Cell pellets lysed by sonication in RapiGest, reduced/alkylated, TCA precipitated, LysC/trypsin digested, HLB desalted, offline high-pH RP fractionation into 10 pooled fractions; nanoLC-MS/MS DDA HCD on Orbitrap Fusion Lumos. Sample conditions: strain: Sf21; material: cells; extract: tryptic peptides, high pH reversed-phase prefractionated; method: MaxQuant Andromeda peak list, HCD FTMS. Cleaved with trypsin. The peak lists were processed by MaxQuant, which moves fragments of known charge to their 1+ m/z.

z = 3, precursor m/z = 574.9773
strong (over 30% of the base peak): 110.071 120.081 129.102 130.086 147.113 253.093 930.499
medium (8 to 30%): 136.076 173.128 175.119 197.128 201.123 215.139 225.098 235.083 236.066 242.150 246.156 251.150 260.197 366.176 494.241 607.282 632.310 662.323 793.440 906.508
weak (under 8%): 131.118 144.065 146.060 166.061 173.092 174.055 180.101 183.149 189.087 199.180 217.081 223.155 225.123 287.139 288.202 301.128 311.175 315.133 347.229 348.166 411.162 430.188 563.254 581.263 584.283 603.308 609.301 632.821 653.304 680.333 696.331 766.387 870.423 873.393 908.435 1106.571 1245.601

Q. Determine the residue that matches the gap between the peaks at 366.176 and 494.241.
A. Subtraction gives 128.065, which matches the residue mass of glutamine (Q) (128.059).

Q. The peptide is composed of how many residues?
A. The peptide is 15 residues long.

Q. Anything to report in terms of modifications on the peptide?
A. None to report.

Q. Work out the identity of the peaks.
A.
253.093: b2
110.071: immonium H
147.113: y1
129.102: y1-H2O
120.081: immonium F
130.086: y1-NH3
930.499: y8
173.128: LS-CO internal
793.440: y7
366.176: b3
225.098: a2
260.197: y2
494.241: b4
662.323: b6-H2O
242.150: IQ internal
632.310: b11++
235.083: b2-H2O
201.123: LS internal
251.150: HI internal
347.229: y3
563.254: b5-H2O
680.333: b6
581.263: b5
1245.601: b11-H2O
223.155: HI-CO internal
348.166: b3-H2O

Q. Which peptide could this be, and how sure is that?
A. DHIQSVLHGFELSIK (very high, 99%)